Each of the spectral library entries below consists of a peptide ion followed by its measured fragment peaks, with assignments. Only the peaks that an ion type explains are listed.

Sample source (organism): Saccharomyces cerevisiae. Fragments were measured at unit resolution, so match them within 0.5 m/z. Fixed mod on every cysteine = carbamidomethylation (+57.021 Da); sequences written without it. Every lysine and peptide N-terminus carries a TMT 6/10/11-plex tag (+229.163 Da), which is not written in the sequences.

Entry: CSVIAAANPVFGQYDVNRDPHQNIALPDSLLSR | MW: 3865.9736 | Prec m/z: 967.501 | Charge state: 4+
| Peak m/z | Rel. Int. | Ion |
| :-: | :-: | :-: |
| 575.4 | 4 | y5 |
| 576.3 | 2 | b3 |
| 689.4 | 2 | b4 |
| 781.2 | 55 | y14^2+ |
| 787.4 | 9 | y7 |
| 788.5 | 2 | y7 isotope |
| 900.6 | 3 | y8 |
| 902.4 | 3 | b7 |
| 971.5 | 3 | y9 |
| 972.5 | 1 | y9 isotope |
| 1016.6 | 6 | b8 |
| 1017.7 | 1 | b8 isotope |
| 1154.5 | 100 | b19^2+ |
| 1198.6 | 3 | y11 |
| 1199.6 | 1 | y11 isotope |
| 1254.5 | 3 | y22^2+ |
| 1326.7 | 3 | y12 |
| 1426.5 | 3 | y25^2+ |
ID confidence: 0.99

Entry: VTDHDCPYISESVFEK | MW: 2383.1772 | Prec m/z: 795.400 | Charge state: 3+
| Peak m/z | Rel. Int. | Ion |
| :-: | :-: | :-: |
| 376.3 | 16 | y1 |
| 479.5 | 16 | b6^2+ |
| 505.3 | 22 | y2 |
| 506.3 | 7 | y2 isotope |
| 545.3 | 7 | b3 |
| 609.7 | 52 | b8^2+ |
| 652.3 | 94 | y3 or y14^3+ |
| 666.1 | 57 | y9^2+ or b9^2+ |
| 682.4 | 4 | b4 |
| 709.4 | 7 | b10^2+ |
| 714.6 | 14 | y10^2+ |
| 751.3 | 21 | y4 |
| 752.5 | 8 | y4 isotope |
| 774.3 | 51 | b11^2+ |
| 817.7 | 28 | b12^2+ |
| 838.5 | 17 | y5 |
| 858.3 | 100 | b13-18^2+ or b13-17^2+ |
| 940.9 | 27 | b14^2+ |
| 957.4 | 12 | b6 |
| 958.4 | 6 | b6 isotope |
| 967.5 | 7 | y6 |
| 1005.1 | 19 | b15^2+ |
| 1054.6 | 27 | y7 |
| 1167.6 | 5 | y8 |
| 1168.6 | 4 | y8 isotope |
ID confidence: 0.99

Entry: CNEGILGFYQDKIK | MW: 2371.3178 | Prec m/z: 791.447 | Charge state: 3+
| Peak m/z | Rel. Int. | Ion |
| :-: | :-: | :-: |
| 376.2 | 21 | y1 |
| 423.9 | 100 | y3^2+ |
| 471.2 | 4 | y2-18 |
| 489.4 | 12 | y2 |
| 504.2 | 4 | b2 |
| 545.2 | 11 | y5^2+ |
| 626.9 | 10 | y6^2+ |
| 633.1 | 17 | b3 |
| 634.1 | 5 | b3 isotope |
| 691.4 | 9 | y7-18^2+ |
| 728.8 | 14 | y8^2+ |
| 763.8 | 6 | b11^2+ |
| 803.3 | 16 | b5 |
| 804.3 | 4 | b5 isotope |
| 871.0 | 16 | y11^2+ |
| 916.4 | 9 | b6 |
| 917.5 | 6 | b6 isotope |
| 942.9 | 35 | b12^2+ |
| 992.3 | 14 | y13^2+ |
| 999.5 | 32 | b13^2+ |
| 1072.5 | 30 | y5-17 |
| 1089.7 | 4 | y5 |
| 1120.4 | 7 | b8 |
| 1121.5 | 5 | b8 isotope |
| 1252.7 | 4 | y6 |
| 1526.6 | 21 | b11 |
| 1527.6 | 18 | b11 isotope |
ID confidence: 0.99